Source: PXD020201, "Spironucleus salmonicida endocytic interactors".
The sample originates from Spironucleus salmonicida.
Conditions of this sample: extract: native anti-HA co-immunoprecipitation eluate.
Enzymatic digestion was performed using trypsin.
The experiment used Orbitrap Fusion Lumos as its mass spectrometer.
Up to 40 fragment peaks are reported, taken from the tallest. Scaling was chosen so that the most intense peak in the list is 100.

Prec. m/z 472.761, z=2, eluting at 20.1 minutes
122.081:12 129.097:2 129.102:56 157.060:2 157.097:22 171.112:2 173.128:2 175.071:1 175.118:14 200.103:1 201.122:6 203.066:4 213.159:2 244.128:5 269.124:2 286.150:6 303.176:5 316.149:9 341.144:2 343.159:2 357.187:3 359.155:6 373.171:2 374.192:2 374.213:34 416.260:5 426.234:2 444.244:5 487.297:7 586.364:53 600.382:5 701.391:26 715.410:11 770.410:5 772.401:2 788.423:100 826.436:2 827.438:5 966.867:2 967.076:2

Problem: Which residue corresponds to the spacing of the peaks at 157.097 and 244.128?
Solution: Delta = 87.031; match: serine (S) (residue mass 87.032).

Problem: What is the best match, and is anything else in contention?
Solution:
1. GVSDIVAQR (0.98)

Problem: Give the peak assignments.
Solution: 129.102 is a2 | 157.097 is b2 | 171.112 is int. VA | 175.071 is int. SD-CO | 175.118 is y1 | 200.103 is int. AQ | 203.066 is int. SD | 213.159 is int. IV | 244.128 is b3 | 286.150 is y2-NH3 | 303.176 is y2 | 316.149 is int. SDI | 341.144 is b4-H2O | 357.187 is y3-NH3 | 359.155 is b4 | 374.213 is y3 | 586.364 is y5 | 701.391 is y6 | 788.423 is y7

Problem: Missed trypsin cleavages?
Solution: No.